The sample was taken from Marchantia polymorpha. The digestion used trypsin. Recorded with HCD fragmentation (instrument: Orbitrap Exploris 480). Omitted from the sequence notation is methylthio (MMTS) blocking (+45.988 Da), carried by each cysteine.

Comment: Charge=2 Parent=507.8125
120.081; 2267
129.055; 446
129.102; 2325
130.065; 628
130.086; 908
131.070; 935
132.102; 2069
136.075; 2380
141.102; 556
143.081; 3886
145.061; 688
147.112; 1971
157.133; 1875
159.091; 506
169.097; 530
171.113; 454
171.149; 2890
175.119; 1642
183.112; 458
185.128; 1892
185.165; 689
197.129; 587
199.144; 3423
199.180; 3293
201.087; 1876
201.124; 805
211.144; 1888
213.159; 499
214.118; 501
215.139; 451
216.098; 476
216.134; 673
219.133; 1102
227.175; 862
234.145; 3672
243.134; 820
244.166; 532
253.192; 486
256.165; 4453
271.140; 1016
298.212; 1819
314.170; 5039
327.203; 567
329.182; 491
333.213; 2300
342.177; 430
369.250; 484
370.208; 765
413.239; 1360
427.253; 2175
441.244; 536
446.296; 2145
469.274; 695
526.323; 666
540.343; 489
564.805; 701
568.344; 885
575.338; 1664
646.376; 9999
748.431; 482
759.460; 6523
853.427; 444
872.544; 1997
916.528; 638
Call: AALLAELVSK (0.99)
Theoretical neutral mass: 1013.6121 Da | Intensity explained: 65% | Bonds covered: 8 of 9 | Observed mass: 1013.610 Da | Order taken from the database: none
Peak assignments:
| m/z | ion |
|---|---|
| 129.102 | y1-H2O |
| 130.086 | y1-NH3 |
| 143.081 | b2 |
| 147.112 | y1 |
| 157.133 | int. AL-CO |
| 185.128 | int. AL |
| 185.165 | int. LV-CO |
| 199.180 | int. LL-CO |
| 201.087 | int. AE |
| 213.159 | int. LV |
| 215.139 | int. EL-CO |
| 216.134 | y2-H2O |
| 227.175 | int. LL |
| 234.145 | y2 |
| 243.134 | int. EL |
| 256.165 | b3 |
| 298.212 | int. ALL |
| 314.170 | int. LAE |
| 333.213 | y3 |
| 369.250 | b4 |
| 413.239 | int. AELV |
| 427.253 | int. LLAE |
| 446.296 | y4 |
| 575.338 | y5 |
| 646.376 | y6 |
| 759.460 | y7 |
| 872.544 | y8 |